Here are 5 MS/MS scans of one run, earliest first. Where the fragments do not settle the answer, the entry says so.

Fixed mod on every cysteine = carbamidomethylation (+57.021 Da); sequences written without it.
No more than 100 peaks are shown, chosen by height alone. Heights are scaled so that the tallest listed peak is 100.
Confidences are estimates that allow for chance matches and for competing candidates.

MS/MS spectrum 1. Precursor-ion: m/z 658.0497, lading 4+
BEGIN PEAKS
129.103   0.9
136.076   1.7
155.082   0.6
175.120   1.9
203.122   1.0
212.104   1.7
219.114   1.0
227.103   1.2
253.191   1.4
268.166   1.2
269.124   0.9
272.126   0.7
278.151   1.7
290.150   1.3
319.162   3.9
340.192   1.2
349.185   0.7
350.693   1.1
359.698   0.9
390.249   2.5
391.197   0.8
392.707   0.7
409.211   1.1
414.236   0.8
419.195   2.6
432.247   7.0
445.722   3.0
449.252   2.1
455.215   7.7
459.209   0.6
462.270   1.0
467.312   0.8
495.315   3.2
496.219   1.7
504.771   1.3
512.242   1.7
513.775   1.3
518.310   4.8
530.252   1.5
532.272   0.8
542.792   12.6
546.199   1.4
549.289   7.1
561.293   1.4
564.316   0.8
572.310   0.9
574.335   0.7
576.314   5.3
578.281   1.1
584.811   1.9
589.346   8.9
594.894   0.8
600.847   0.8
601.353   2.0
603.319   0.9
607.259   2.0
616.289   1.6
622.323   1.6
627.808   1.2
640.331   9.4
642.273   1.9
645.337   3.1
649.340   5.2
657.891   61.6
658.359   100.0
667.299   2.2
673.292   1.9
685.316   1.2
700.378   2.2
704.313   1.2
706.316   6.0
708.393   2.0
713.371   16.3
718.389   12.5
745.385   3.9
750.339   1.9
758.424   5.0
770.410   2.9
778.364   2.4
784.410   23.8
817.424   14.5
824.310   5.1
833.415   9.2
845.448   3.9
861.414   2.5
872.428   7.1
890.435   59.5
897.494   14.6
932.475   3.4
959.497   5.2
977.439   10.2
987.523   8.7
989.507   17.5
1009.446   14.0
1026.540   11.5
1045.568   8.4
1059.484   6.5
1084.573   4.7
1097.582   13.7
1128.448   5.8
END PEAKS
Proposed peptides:
1. NPGIMVGM(+15.99)EEKDCYVGDEAQSKR, fairly high
2. NPGIM(+15.99)VGMEEKDCYVGDEAQSKR, very low
Localization is not certain.
Modified residues: oxidation on M8
Share of listed intensity explained: 28%
Peak labels (best match):
imm(Y)	136.076
y1+	175.120
b2+	212.104
PGI internal	268.166
b3+	269.124
VGD internal	272.126
y6-H2O++	350.693
y6++	359.698
y3+	390.249
y8++	445.722
b5-NH3+	496.219
y4+	518.310
y5-NH3+	572.310
y5+	589.346
y17+++	673.292
y6-H2O+	700.378
y18+++	706.316
y6+	718.389
y13++	778.364
y7+	833.415
y8-H2O+	872.428
y8+	890.435
y17-CH4SO++	977.439
y9+	989.507
y17++	1009.446
Further peaks fit a co-eluting peptide: FAAEIAHNISSR [z=2] - b2+ 219.114, b3+ 290.150, y3+ 349.185, b4+ 419.195, y4+ 462.270, y5+ 576.314, b6+ 603.319, y6+ 713.371, y7+ 784.410, y8+ 897.494, y9+ 1026.540, y10+ 1097.582

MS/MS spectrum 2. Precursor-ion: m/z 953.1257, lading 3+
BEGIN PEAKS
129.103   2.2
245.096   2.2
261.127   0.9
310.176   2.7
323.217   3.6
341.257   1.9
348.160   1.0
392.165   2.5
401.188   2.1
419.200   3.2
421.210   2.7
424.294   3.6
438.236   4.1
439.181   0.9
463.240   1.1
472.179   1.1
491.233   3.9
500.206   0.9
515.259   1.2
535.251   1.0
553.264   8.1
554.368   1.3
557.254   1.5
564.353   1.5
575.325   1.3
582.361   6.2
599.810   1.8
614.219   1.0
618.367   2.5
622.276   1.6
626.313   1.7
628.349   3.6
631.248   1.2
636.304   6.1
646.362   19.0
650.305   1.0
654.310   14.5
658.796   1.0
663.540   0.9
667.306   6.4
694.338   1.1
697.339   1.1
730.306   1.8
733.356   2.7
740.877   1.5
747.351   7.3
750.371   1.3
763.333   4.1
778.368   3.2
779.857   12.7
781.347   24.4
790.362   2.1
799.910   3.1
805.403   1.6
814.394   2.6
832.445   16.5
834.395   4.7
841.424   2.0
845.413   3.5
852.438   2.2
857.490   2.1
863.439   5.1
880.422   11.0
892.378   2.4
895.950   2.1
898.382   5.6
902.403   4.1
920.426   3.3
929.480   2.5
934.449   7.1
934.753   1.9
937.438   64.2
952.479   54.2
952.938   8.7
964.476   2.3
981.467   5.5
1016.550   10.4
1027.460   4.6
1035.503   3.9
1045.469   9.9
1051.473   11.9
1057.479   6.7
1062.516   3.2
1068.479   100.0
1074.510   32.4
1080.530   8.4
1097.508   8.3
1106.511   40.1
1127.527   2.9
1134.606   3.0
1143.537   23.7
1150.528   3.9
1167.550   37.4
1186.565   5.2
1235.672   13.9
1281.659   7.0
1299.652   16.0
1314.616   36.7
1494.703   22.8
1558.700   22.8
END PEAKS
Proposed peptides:
1. KVIM(+15.99)SAPPKDDTPM(+15.99)FVMGVNNDQYK, high
Modified residues: oxidation on M4 and oxidation on M14
Share of listed intensity explained: 66%
Peak labels:
y1-H2O+	129.103
PM(+15.99) internal	245.096
IM(+15.99) internal	261.127
y2+	310.176
b3+	341.257
IM(+15.99)S internal	348.160
PM(+15.99)F internal	392.165
IM(+15.99)SA internal	419.200
y3-NH3+	421.210
b4-CH4SO+	424.294
y3+	438.236
NNDQ internal	472.179
PM(+15.99)FV internal	491.233
y4-H2O+	535.251
y4+	553.264
PKDDT internal	557.254
b5+	575.325
b6-CH4SO+	582.361
b11++	599.810
a6+	618.367
PM(+15.99)FVM internal	622.276
b6-H2O+	628.349
b6+	646.362
PPKDDT internal	654.310
y5+	667.306
y6-H2O+	763.333
y13++	779.857
y6+	781.347
y7+	880.422
y8+	937.438
y9+	1068.479
y19-CH4SO++	1074.510
y19-H2O++	1097.508
y19++	1106.511
y10-NH3+	1150.528
y10+	1167.550
b12-CH4SO+	1235.672
b12-H2O+	1281.659
b12+	1299.652
y11+	1314.616
y13-CH4SO+	1494.703
y13+	1558.700

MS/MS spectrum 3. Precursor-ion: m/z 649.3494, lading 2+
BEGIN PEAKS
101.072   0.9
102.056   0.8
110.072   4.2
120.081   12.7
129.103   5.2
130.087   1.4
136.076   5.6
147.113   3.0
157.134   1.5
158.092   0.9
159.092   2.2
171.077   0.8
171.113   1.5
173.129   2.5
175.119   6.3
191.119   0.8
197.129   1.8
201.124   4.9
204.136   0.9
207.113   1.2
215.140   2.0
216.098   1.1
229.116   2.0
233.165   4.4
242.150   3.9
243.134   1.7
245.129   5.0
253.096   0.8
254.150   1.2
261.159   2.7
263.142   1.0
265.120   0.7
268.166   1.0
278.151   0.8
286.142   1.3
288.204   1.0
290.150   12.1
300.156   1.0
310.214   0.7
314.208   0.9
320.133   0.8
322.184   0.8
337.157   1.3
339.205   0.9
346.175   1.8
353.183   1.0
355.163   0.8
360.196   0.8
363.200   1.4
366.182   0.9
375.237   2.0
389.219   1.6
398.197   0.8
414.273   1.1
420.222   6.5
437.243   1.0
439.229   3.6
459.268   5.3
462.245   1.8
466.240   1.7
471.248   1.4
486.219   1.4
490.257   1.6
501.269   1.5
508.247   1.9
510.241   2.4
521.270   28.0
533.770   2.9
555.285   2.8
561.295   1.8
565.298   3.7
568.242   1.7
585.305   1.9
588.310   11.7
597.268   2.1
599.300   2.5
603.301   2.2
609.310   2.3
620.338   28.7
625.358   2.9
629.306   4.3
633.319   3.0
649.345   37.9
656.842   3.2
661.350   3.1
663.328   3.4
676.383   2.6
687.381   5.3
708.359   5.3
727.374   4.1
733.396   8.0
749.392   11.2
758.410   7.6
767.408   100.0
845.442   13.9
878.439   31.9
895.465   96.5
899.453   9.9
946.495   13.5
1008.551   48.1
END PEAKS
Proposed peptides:
1. AAFLQFVTGTSR, high
Modified residues: none
Share of listed intensity explained: 62%
Peak labels:
imm(Q)	101.072
imm(F)	120.081
y1-NH3+	158.092
VT-CO internal	173.129
y1+	175.119
VT internal	201.124
FL-CO internal	233.165
LQ internal	242.150
FL internal	261.159
b3+	290.150
y3-NH3+	346.175
y3+	363.200
FLQ internal	389.219
y4+	420.222
y8-H2O++	439.229
y5+	521.270
y6+	620.338
y7-H2O+	749.392
y7+	767.408
y8-NH3+	878.439
y8+	895.465
y9+	1008.551

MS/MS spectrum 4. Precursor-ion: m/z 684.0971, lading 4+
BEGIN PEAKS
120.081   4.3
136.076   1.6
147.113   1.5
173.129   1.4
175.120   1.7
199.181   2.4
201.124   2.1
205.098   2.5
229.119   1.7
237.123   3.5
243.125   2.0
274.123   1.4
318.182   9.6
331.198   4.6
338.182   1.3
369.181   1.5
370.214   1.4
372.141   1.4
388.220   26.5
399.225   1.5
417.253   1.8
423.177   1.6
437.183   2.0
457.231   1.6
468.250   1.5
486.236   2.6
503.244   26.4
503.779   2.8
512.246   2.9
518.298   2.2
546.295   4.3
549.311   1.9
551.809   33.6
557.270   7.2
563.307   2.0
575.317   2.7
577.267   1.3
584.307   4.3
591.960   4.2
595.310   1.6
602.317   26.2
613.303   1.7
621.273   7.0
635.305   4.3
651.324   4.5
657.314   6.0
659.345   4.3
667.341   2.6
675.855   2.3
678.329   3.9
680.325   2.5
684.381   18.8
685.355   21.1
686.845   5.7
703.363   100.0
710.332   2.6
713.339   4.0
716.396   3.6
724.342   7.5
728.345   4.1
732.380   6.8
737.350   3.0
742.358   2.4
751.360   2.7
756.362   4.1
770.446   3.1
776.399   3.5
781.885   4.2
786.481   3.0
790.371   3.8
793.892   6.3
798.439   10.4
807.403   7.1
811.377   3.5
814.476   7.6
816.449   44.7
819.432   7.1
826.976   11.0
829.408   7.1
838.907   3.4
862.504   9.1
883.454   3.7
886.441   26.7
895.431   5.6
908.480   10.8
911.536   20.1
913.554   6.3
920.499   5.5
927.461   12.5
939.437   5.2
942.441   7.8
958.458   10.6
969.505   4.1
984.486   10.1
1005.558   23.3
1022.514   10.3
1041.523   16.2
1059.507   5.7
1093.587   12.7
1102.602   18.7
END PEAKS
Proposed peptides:
1. FGIVEGLM(+15.99)TTVHAMTANQLTVDGPSK, medium
2. FGIVEGLMTTVHAM(+15.99)TANQLTVDGPSK, very low
Localization is not certain.
Peak labels (best match):
imm(F)	120.081
y1+	147.113
TV-CO internal	173.129
TV internal	201.124
b2+	205.098
VE internal	229.119
y5-H2O++	243.125
b3+	318.182
y3+	331.198
TVH internal	338.182
y4-H2O+	370.214
y4+	388.220
GIVE internal	399.225
b4+	417.253
y5+	503.244
a5+	518.298
b5+	546.295
y6-H2O+	584.307
y6+	602.317
b12++	651.324
b13++	686.845
y7+	703.363
b7+	716.396
b15-H2O++	793.892
y8-H2O+	798.439
y8+	816.449
b16-H2O++	829.408
b17-H2O++	886.441
b17++	895.431
y10-NH3+	1041.523

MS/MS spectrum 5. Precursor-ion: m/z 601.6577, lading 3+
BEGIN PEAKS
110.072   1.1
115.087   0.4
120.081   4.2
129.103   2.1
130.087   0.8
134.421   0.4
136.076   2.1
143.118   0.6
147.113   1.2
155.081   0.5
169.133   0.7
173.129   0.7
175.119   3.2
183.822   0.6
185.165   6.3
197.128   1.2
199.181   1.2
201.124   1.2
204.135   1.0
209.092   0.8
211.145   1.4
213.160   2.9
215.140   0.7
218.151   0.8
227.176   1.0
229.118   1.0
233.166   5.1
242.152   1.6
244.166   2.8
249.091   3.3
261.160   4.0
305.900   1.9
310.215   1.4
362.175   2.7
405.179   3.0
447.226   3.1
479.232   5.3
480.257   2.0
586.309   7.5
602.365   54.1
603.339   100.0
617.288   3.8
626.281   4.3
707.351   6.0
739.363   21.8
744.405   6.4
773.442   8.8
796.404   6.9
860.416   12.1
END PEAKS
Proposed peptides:
1. VILFIDELHMLM(+15.99)GAGK, fairly high
2. VILFIDELHM(+15.99)LMGAGK, very low
Localization is not certain.
Modified residues: oxidation on M12
Share of listed intensity explained: 19%
Peak labels (best match):
imm(H)	110.072
imm(F)	120.081
y1-H2O+	129.103
y1-NH3+	130.087
y1+	147.113
a2+	185.165
y2+	204.135
b2+	213.160
y5+	479.232
y13++	739.363
y8+	860.416

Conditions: Species listed for the study: Homo sapiens and Toxoplasma gondii RH. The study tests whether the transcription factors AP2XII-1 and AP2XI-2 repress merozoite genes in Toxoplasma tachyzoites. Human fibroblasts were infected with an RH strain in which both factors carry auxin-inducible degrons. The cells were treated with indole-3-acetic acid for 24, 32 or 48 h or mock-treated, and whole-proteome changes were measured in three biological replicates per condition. Sample conditions: strain: RH AP2XII-1 mAID / AP2XI-2 mAID; material: infected human foreskin fibroblast cells; genotype: AP2XII-1 and AP2XI-2 conditional double knockdown (auxin-inducible degron); treatment: indole-3-acetic acid (AP2 depletion); time: 48 h; medium: DMEM with 10% fetal bovine serum. Proteins were subjected to digestion with trypsin. Instrument | Q Exactive HF.